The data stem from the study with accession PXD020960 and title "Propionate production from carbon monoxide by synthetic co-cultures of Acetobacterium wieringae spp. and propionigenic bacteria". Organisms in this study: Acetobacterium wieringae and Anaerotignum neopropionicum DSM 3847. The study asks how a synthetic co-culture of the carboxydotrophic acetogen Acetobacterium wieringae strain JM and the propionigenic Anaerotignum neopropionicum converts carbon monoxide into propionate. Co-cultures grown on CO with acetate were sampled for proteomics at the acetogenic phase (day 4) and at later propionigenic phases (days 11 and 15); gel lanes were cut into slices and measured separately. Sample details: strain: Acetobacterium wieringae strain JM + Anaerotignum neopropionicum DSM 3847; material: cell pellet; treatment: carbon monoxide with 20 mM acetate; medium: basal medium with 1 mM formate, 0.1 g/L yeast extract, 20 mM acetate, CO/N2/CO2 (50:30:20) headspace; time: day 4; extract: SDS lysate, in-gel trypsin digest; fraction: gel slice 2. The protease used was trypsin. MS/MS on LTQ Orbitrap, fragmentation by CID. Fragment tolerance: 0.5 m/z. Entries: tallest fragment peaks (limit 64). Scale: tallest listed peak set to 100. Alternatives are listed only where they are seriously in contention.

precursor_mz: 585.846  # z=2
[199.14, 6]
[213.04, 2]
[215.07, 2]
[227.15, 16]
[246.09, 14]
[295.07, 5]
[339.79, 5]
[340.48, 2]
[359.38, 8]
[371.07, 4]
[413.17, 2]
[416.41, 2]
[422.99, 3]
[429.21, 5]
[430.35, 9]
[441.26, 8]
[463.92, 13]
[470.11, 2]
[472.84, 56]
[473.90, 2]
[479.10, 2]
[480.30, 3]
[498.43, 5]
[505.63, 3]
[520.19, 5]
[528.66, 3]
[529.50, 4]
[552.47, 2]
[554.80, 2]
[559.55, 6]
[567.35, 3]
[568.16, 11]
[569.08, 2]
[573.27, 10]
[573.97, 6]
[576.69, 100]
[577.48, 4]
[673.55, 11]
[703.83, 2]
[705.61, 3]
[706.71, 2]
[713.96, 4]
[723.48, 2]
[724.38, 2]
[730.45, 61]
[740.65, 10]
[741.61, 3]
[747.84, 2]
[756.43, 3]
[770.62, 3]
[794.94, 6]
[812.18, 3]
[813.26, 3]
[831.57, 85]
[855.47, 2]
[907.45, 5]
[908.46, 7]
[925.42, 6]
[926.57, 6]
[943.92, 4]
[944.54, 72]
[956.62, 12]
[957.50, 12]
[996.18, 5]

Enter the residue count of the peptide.
11 residues in total.

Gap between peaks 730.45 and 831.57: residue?
The gap equals 101.12 and corresponds to threonine (T), which has a residue mass of 101.05.

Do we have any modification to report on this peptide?
None.

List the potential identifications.
LLLTGNEAIAR
Reliability: very strong

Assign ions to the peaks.
576.69 (precursor-H2O++), 831.57 (y8), 944.54 (y9), 730.45 (y7), 472.84 (y9++), 227.15 (b2), 246.09 (y2), 463.92 (y9-H2O++), 673.55 (y6), 430.35 (y4), 441.26 (b4), 359.38 (y3), 908.46 (b9-NH3), 559.55 (y5), 199.14 (a2), 907.45 (b9-H2O), 498.43 (b5), 529.50 (y10++), 480.30 (b5-H2O), 340.48 (b3), 723.48 (b7-H2O)